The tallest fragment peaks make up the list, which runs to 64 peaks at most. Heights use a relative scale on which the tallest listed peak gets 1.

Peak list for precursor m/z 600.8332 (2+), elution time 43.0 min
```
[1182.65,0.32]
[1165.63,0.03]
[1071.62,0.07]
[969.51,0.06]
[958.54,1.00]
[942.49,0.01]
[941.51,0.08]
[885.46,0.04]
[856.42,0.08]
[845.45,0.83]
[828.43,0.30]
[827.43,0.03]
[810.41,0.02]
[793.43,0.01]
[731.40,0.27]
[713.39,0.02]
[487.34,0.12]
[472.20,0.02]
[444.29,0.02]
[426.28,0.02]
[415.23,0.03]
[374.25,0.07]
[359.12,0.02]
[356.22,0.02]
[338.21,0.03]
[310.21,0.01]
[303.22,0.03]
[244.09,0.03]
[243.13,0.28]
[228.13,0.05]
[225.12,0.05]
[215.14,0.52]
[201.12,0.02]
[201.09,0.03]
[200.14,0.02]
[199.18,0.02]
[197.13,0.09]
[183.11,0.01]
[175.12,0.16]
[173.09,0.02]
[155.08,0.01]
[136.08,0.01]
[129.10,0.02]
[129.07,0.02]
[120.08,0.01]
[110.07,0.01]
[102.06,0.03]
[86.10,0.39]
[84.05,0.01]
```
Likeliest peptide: EIINEDIAKR (firm)
Modified residues: none
Theoretical neutral mass: 1199.6510 Da
Intensity explained: 82%
Source protein: Protein disulfide-isomerase A6 (PDIA6, Q15084)
Taxon: Homo sapiens
Residues the ladder does not order: E5-D6
Marked peaks:
84.05 imm E-H2O
86.10 imm L/I
102.06 a1
175.12 y1
200.14 internal AK
215.14 a2
225.12 b2-H2O
228.13 internal IN
243.13 b2
244.09 internal NE
303.22 y2
338.21 b3-H2O
356.22 b3
359.12 internal NED
374.25 y3
487.34 y4
713.39 y6-H2O
731.40 y6
827.43 y7-H2O
828.43 y7-NH3
845.45 y7
941.51 y8-NH3
958.54 y8
1071.62 y9

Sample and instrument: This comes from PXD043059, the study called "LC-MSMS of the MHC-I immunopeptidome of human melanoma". Derived from Homo sapiens. Sample details: extract: MHC class I immunoprecipitated peptides. The peptides under study were measured in the absence of a protease digestion step. The mass spectrometer was orbitrap.